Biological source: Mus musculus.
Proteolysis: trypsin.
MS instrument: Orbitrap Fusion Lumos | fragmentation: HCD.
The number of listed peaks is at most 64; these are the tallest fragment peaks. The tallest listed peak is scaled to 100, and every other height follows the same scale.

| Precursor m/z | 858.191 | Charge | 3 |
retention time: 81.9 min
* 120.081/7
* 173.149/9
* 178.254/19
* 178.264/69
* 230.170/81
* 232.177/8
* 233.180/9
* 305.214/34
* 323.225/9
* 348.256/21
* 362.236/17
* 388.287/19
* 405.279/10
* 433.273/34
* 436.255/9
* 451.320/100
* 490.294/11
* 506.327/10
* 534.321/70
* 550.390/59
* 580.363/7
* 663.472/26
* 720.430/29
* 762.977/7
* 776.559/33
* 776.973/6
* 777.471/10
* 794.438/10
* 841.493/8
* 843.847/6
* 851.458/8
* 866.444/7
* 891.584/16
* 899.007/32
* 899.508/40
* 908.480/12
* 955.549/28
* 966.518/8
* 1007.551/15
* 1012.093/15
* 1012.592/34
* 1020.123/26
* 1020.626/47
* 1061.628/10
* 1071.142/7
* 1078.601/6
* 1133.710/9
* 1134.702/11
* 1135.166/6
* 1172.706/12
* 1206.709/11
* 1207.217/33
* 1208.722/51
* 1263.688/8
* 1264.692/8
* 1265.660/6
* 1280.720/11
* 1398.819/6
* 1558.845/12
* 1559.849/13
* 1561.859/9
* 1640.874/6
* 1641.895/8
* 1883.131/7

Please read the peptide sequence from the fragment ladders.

Taking the precursor at m/z 858.191 with its charge of 3+, we get a neutral mass of 2571.551 Da.

y ions read from the C-terminal end; the starting point is water plus a proton (19.018):
y1 451.320: +432.302 = K(+304.21)
y2 550.390: +99.070 = V
y3 663.472: +113.082 = L/I
y4 776.559: +113.087 = L/I
y5 891.584: +115.025 = D
y6 1020.626: +129.042 = E
y7 1133.710: +113.084 = L/I
MH+ - last y ion: 1438.85 = an open gap

b series, reading in from the N-terminus, initial value a proton (1.007):
b1 362.236: +361.229 = G with the terminal +304.21
b2 433.273: +71.037 = A
b3 534.321: +101.048 = T
b5 794.438: +260.117 = a gap that could be L/I + M(+15.99), or P + Y
b6 851.458: +57.020 = G
b7 908.480: +57.022 = G
b8 1007.551: +99.071 = V

Given the precursor mass, the b ion at 1007.551 and the y ion at 1133.710 break bonds that are 432.30 apart: K(+304.21)

These singly charged ions give only part of the sequence: [TMTpro]-GAT<gap 260.117>GGVK[TMTpro]LEDLLVK[TMTpro]. I and L are not distinguished.

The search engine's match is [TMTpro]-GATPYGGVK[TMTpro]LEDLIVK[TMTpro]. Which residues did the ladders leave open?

The gap of 260.117 is PY, calculated 260.116.
Total: 2571.546 Da calculated, 2571.551 Da from the precursor.

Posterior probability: 0.99
Peak annotations: 305.214 tag ion; 362.236 b1; 405.279 a2; 433.273 b2; 451.320 y1; 506.327 a3; 534.321 b3; 550.390 y2; 663.472 y3; 720.430 b9++; 776.559 y4; 776.973 b10++; 777.471 b10++ 13C; 794.438 b5; 841.493 b11++; 851.458 b6; 891.584 y5; 899.007 b12++; 899.508 b12++ 13C; 908.480 b7; 955.549 b13++; 1007.551 b8; 1012.093 b14++; 1012.592 b14++ 13C; 1020.123 y13++; 1020.626 y6; 1061.628 b15++; 1133.710 y7